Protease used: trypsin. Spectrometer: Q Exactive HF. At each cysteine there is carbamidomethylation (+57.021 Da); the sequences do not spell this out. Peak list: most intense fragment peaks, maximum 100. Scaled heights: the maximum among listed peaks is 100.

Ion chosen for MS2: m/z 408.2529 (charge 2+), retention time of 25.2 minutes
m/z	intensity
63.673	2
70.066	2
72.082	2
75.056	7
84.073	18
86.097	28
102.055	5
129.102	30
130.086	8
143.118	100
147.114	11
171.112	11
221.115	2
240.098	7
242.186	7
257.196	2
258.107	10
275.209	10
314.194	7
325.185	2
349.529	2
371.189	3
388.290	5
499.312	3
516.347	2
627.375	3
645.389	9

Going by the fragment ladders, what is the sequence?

Charge 2+ and m/z 408.2529 put the neutral mass of the precursor at 814.491 Da.

Reading from the C-terminal end, the y series starts at water plus a proton (19.018):
y1 147.114: +128.096 = K
y2 275.209: +128.095 = K
y3 388.290: +113.081 = L/I
y4 516.347: +128.057 = Q
y5 645.389: +129.042 = E
Whole peptide (MH+) minus the last y ion: 170.11 = a gap, perhaps A + V, or G + L/I

That gives (170.11 Da)EQLKK; these steps do not settle the rest. I and L are not distinguished.

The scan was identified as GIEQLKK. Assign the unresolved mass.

170.11: GI, 170.106 by calculation
The whole peptide comes to 814.491 Da, against 814.491 measured.

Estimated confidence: high, 99%
Annotated peaks: {"y1": 147.11, "y2": 275.21, "y3": 388.29, "y4": 516.35, "y5": 645.39, "b2": 171.11, "y1-H2O": 129.10, "y1-NH3": 130.09, "y2-H2O": 257.20, "y5-H2O": 627.38, "y5-H2O++": 314.19, "a2": 143.12, "internal EQ-H2O": 240.10, "internal LK": 242.19, "internal EQ": 258.11, "internal IEQ": 371.19, "imm(L/I)": 86.10, "imm(E)": 102.06}